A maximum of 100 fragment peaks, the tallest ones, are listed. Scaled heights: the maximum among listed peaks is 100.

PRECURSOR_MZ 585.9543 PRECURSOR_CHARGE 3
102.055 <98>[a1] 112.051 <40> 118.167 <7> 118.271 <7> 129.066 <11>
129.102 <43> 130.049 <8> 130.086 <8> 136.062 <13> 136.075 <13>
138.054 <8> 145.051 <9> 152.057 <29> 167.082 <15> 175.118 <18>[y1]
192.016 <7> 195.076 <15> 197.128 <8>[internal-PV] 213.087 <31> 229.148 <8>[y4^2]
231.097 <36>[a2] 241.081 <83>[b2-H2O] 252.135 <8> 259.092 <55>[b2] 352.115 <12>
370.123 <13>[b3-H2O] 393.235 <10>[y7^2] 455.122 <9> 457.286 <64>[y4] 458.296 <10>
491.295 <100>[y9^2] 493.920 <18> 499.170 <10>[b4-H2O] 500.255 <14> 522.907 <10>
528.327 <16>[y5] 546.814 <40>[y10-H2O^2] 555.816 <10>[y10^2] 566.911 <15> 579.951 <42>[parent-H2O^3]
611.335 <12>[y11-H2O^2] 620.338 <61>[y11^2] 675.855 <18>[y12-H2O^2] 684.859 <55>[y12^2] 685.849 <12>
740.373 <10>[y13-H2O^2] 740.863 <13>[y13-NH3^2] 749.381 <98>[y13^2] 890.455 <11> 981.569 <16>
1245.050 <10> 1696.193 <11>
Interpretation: EEEEEEPVKEAPGKR (very high)
Modified residues: none
Calculated monoisotopic mass: 1754.8323 Da
Mass error: +5.0 ppm
Matched intensity: 68%
From protein: Nucleolin (NCL, P19338)
Species: Homo sapiens
Neutral mass: 1754.841 Da
Residues whose order the peaks leave open: P7-V8, K9-E10, P12-K14

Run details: Source species: Homo sapiens. The sample: material: breast tumour tissue (FFPE) spiked with super-SILAC mix. Method used for fragmentation: HCD.